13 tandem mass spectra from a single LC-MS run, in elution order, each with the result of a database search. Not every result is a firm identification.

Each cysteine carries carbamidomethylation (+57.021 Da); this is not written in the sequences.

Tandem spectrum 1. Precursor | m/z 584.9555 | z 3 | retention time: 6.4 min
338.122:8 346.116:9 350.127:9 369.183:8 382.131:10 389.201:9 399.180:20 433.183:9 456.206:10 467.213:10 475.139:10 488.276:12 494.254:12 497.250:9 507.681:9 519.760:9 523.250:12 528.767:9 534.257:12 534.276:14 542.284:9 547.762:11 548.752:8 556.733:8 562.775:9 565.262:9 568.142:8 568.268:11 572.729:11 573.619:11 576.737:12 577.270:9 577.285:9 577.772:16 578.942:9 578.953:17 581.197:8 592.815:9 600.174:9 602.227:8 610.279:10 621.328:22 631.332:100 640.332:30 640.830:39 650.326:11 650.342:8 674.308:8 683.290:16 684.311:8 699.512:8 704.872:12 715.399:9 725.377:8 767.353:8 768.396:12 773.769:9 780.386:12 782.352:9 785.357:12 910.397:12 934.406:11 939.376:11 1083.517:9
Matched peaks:
534.276 y6
631.332 y7 +P
768.396 y8 +H
1083.517 y11 +DSL
542.284 y11(2+)
640.332 y13(2+) +PV
346.116 b3 +ESE
785.357 b7
456.206 b4-H2O
767.353 b7-H2O
578.953 precursor-H2O(3+)
640.830 y13(2+) M+1
ID: ESEKPVDSLHPGSATAK
Reliability: strong
PTMs: none; Intensity explained: 33%; Cleavages seen: 7 of 16; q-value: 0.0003; Neutral mass: 1751.845 Da

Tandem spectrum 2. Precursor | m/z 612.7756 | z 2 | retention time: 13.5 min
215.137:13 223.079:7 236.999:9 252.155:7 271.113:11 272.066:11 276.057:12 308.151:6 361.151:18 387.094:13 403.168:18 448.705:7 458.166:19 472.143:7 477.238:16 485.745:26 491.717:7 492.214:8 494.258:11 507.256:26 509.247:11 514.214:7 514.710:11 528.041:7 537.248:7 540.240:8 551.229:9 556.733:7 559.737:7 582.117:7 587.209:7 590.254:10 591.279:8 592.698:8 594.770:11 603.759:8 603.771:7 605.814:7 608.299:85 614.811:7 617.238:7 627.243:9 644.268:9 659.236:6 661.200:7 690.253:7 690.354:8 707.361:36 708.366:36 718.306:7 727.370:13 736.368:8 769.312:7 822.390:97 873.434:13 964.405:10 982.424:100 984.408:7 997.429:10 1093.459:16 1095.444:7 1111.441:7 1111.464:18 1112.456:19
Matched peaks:
507.256 y4
608.299 y5 +T
707.361 y6 +V
822.390 y7 +D
982.424 y8 +C
491.717 y8(2+)
1111.464 y9 +E
403.168 b3 +LEC
718.306 b6 +DVT
591.279 y5-NH3
690.354 y6-NH3
964.405 y8-H2O
1093.459 y9-H2O
215.137 a2
603.771 precursor-H2O(2+)
361.151 int(VTC)
ID: LECDVTCVTK
Reliability: very strong
PTMs: only the fixed ones; Intensity explained: 50%; Cleavages seen: 6 of 9; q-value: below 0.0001; Neutral mass: 1223.537 Da

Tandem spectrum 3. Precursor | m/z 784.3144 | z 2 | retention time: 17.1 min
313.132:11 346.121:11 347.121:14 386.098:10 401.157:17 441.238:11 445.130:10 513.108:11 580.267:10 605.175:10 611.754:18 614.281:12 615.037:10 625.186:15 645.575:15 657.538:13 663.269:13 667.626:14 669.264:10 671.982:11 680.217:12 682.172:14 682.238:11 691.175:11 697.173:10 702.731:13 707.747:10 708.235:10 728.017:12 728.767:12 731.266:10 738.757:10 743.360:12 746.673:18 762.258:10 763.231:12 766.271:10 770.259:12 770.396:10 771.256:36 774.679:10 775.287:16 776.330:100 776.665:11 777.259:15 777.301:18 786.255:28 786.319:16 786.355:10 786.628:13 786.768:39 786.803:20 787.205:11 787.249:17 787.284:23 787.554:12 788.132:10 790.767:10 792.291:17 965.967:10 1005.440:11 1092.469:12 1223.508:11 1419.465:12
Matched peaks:
776.330 y6
611.754 y10(2+)
669.264 y11(2+) +D
346.121 b3 +TED
ID: TEDMSDLPCESQR
Reliability: strong
PTMs: only the fixed ones; Intensity explained: 15%; Cleavages seen: 3 of 12; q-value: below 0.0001; Neutral mass: 1566.614 Da

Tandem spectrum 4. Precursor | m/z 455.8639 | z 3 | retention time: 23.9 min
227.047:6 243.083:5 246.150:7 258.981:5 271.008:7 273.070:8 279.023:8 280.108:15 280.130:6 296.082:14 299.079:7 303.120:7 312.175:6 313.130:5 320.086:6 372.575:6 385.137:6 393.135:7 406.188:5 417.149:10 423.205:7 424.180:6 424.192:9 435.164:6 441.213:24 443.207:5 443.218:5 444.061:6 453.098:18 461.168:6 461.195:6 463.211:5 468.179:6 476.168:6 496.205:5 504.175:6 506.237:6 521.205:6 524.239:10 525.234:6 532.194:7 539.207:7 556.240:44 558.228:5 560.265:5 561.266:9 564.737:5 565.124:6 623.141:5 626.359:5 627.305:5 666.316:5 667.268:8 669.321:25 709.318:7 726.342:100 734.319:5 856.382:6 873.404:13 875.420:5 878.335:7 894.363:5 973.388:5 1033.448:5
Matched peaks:
312.175 y2 +HR
441.213 y3 +E
556.240 y4 +D
669.321 y5 +L
726.342 y6 +G
873.404 y7 +F
1033.448 y8 +C
423.205 y3-H2O
424.192 y3-NH3
539.207 y4-NH3
709.318 y6-NH3
856.382 y7-NH3
ID: GFQCFGLDEHR
Reliability: very strong
PTMs: only the fixed ones; Intensity explained: 42%; Cleavages seen: 7 of 10; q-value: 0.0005; Neutral mass: 1364.570 Da

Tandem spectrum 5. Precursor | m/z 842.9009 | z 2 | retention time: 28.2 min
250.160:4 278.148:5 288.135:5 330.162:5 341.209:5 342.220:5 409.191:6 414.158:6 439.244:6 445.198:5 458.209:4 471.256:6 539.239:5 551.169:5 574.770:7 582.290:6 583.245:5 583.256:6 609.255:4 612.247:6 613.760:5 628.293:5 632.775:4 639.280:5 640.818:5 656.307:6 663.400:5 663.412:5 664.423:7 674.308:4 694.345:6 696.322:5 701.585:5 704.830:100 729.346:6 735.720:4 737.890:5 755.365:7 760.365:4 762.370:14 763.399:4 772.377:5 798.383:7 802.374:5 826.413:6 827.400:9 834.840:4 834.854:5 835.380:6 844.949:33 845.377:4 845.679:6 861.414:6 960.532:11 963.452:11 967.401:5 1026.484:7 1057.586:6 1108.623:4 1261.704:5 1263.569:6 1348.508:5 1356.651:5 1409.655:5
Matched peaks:
755.365 y6
826.413 y7 +A
963.452 y8 +H
574.770 y10(2+) +NA
656.307 y11(2+) +Y
704.830 y12(2+) +P
696.322 y12-NH3(2+)
583.256 int(PYNAH)
ID: YLPYNAHAASYTWK
Reliability: strong
PTMs: none; Intensity explained: 30%; Cleavages seen: 6 of 13; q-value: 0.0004; Neutral mass: 1683.787 Da

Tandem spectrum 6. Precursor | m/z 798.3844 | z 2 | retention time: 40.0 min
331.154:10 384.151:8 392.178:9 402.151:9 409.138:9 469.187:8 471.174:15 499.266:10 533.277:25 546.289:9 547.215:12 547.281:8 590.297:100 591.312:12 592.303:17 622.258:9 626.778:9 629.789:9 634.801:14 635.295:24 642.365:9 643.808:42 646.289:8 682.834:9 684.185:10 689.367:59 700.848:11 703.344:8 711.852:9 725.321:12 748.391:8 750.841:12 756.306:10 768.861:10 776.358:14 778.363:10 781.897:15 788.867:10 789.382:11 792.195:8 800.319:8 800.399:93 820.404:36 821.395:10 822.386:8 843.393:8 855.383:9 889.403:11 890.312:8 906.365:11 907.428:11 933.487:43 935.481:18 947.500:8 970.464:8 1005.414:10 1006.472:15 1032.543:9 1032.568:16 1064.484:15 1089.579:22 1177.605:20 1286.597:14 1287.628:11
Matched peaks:
533.277 y4
590.297 y5 +G
689.367 y6 +V
820.404 y7 +M
933.487 y8 +L
1032.568 y9 +V
1089.579 y10 +G
682.834 y13(2+) +TSS
776.358 b9
1006.472 b11 +MV
402.151 b5-H2O
889.403 b10-H2O
789.382 precursor-H2O(2+)
ID: SSGTSSGVLMVGPNFR
Reliability: strong
PTMs: none; Intensity explained: 36%; Cleavages seen: 8 of 15; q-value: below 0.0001; Neutral mass: 1594.754 Da

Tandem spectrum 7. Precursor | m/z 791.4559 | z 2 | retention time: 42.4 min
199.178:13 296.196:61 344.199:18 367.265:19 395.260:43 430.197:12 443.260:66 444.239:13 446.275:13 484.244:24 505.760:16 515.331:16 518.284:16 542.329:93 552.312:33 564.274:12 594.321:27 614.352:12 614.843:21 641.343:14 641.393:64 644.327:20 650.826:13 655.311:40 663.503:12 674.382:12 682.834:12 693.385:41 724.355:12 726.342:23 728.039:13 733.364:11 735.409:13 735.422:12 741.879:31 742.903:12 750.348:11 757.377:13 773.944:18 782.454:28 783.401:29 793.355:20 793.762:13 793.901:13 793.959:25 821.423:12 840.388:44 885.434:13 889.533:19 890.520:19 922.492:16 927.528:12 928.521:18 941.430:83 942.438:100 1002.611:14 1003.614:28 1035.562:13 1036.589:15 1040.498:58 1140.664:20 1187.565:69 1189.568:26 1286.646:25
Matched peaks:
889.533 y8
1002.611 y9 +I
693.385 b6
922.492 b8 +QT
199.178 a2
782.454 precursor-H2O(2+)
ID: LLESHIQTITSIVK
Reliability: weak
Neutral mass: 1580.897 Da

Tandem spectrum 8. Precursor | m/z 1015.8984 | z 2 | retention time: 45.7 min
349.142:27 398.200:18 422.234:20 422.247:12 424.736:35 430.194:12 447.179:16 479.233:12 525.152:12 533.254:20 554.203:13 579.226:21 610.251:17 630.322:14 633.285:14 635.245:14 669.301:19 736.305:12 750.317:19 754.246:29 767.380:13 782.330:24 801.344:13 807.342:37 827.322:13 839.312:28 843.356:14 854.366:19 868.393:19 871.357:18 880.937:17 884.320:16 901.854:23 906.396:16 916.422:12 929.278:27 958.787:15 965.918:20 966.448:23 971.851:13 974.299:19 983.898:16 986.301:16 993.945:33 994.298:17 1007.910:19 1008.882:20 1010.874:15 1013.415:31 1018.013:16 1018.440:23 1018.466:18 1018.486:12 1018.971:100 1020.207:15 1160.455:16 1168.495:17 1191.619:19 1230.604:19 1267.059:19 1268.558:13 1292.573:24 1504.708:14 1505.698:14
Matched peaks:
736.305 y6
1013.415 y8 +NY
1160.455 y9 +M[+15.9949]
827.322 y13(2+)
871.357 b7
843.356 a7
983.898 precursor-CH4SO(2+)
ID: ETFCYVAM[+15.9949]NYEEEMAK
Reliability: strong
PTMs: oxidation on M8; Intensity explained: 10%; Cleavages seen: 4 of 15; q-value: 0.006; Neutral mass: 2029.782 Da

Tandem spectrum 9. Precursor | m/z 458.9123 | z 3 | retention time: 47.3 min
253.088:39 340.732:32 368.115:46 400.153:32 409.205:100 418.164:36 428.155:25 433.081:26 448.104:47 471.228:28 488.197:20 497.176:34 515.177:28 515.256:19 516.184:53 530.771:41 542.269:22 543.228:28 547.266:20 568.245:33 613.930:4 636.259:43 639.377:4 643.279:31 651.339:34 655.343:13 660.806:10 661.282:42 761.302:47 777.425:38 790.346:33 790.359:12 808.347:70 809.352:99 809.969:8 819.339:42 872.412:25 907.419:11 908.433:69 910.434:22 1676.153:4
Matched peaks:
409.205 y3 +DFK
661.282 y5 +DH
808.347 y6 +F
907.419 y7 +V
643.279 y5-H2O
790.346 y6-H2O
ID: VLAAIVFDHDFK
Reliability: strong
PTMs: none; Intensity explained: 21%; Cleavages seen: 4 of 11; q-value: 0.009; Neutral mass: 1373.715 Da

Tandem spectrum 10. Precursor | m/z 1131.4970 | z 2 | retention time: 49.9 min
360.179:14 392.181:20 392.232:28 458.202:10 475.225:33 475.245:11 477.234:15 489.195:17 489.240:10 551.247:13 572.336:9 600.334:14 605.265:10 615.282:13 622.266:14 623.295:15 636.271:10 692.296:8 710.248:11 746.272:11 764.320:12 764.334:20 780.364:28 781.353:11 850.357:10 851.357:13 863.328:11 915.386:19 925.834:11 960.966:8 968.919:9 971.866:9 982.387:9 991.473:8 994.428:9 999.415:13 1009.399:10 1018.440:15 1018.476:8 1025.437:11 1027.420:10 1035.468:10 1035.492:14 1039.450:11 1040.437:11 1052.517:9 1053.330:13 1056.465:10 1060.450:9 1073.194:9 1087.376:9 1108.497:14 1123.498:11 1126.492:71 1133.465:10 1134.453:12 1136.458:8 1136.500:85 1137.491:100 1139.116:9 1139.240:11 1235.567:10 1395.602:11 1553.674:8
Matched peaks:
1039.450 y9
1136.500 y10 +P
1235.567 y11 +V
1395.602 y12 +C
1553.674 y14 +AS
1060.450 y19(2+)
475.225 b5
780.364 b8 +FSA
1027.420 b10 +SC
1126.492 b11 +V
458.202 b5-NH3
605.265 b6-NH3
692.296 b7-NH3
850.357 b9-NH3
1108.497 b11-H2O
ID: AAANFFSASCVPCADQSSFPK
Reliability: strong
PTMs: only the fixed ones; Intensity explained: 33%; Cleavages seen: 8 of 20; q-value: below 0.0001; Neutral mass: 2260.979 Da

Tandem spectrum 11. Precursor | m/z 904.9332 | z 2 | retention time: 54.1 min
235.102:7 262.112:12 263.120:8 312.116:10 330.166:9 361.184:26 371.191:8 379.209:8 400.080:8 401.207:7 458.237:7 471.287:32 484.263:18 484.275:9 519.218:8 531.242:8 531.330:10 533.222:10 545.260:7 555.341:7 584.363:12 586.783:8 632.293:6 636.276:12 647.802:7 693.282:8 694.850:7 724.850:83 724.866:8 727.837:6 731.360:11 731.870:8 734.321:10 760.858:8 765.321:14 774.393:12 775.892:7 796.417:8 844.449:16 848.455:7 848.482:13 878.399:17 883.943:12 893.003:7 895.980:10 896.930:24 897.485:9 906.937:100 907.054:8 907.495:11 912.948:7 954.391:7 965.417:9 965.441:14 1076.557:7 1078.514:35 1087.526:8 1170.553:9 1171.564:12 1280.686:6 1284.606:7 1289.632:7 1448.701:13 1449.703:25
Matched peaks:
636.276 y6
765.321 y7 +E
878.399 y8 +L
965.441 y9 +S
1078.514 y10 +L
1448.701 y14
724.866 y14(2+)
774.393 y15(2+) +V
262.112 b2 +FN
361.184 b3 +V
458.237 b4 +P
545.260 b5 +S
632.293 b6 +S
731.360 b7 +V
844.449 b8 +L
531.242 y10-NH3(2+)
371.191 int(VPSS)
484.275 int(PSSVL)
ID: FNVPSSVLSLEDSESAK
Reliability: strong
PTMs: none; Intensity explained: 28%; Cleavages seen: 10 of 16; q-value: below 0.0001; Neutral mass: 1807.852 Da

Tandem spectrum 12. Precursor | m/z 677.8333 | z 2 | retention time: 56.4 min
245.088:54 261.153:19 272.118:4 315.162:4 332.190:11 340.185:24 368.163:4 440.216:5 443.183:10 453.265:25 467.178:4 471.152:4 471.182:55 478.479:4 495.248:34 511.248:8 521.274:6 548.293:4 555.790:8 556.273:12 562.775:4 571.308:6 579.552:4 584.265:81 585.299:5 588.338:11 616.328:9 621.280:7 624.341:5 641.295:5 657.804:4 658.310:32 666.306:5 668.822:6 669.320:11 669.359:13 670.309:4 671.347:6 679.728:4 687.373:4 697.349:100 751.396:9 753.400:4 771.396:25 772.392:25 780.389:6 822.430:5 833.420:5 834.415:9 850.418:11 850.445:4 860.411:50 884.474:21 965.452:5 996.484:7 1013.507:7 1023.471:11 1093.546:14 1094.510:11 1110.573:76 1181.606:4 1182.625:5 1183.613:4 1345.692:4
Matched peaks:
261.153 y2 +NK
332.190 y3 +A
495.248 y4 +Y
658.310 y5 +Y
771.396 y6 +L
584.265 b4
697.349 b5 +L
860.411 b6 +Y
1023.471 b7 +Y
1094.510 b8 +A
315.162 y3-NH3
556.273 a4
669.359 a5
668.822 precursor-H2O(2+)
669.320 precursor-NH3(2+)
440.216 int(LYY)
511.248 int(LYYA)
ID: EYYKLYYANK
Reliability: weak
Other possibilities: EYYKYLYANK (very weak)
Neutral mass: 1353.652 Da

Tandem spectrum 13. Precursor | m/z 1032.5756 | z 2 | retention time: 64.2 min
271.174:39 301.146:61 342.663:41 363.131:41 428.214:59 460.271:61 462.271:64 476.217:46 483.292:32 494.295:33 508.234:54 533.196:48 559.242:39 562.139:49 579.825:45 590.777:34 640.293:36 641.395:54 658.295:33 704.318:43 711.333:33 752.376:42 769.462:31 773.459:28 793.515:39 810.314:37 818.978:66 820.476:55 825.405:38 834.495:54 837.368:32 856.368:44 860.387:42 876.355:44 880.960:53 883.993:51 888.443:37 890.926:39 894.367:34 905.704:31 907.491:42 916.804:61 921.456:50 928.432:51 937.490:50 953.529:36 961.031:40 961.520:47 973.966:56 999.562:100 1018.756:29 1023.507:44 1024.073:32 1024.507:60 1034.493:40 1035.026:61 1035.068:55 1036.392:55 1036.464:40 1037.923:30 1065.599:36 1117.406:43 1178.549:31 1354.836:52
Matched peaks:
460.271 y4
999.562 y9
818.978 y15(2+)
428.214 b5
640.293 b7 +PD
711.333 b8 +A
937.490 b10 +IL
1065.599 b11 +K
1024.073 precursor-NH3(2+)
ID: AAGVEPDAILKPELLSAIEK
Reliability: strong
PTMs: none; Intensity explained: 16%; Cleavages seen: 6 of 19; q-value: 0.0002; Neutral mass: 2063.137 Da

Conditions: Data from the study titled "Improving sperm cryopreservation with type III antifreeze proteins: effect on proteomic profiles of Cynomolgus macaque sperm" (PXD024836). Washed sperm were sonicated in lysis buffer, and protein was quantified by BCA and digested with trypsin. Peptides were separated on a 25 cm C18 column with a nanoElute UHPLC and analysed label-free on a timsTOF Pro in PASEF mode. Sample details: organism: Macaca fascicularis; material: sperm. Proteins were cut into peptides with trypsin. Spectra from timsTOF Pro.